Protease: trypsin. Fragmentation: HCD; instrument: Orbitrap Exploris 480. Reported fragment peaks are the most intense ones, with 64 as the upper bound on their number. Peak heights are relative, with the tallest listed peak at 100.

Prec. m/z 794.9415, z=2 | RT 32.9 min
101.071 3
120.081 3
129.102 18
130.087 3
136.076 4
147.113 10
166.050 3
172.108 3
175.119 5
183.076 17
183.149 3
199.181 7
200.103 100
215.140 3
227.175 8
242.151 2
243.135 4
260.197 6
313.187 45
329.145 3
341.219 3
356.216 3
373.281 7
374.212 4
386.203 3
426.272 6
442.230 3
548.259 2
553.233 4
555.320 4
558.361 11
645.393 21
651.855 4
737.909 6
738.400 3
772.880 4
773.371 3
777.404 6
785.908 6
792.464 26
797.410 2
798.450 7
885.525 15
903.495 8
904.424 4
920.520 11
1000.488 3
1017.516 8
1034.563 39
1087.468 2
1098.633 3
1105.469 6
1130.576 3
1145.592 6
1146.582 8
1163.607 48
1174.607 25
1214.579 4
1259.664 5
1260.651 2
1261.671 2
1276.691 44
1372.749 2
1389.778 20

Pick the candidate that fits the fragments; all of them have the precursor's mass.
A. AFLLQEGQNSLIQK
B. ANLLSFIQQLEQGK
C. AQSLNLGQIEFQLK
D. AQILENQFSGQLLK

Option D, AQILENQFSGQLLK.

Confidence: high
Annotation: y1 (147.113) | y2 (260.197) | y3 (373.281) | y5 (558.361) | y6 (645.393) | y7 (792.464) | y8 (920.520) | y9 (1034.563) | y10 (1163.607) | y11 (1276.691) | y12 (1389.778) | b2 (200.103) | b3 (313.187) | b4 (426.272) | b7 (797.410) | y1-H2O (129.102) | y1-NH3 (130.087) | y8-NH3 (903.495) | y10-H2O (1145.592) | y10-NH3 (1146.582) | y11-NH3 (1259.664) | y12-NH3 (1372.749) | b2-NH3 (183.076) | a2 (172.108) | int IL-CO (199.181) | int LE-CO (215.140) | int IL (227.175) | int QI (242.151) | int LE (243.135) | int ILE (356.216) | int SGQL (386.203) | immonium Q (101.071) | immonium F (120.081)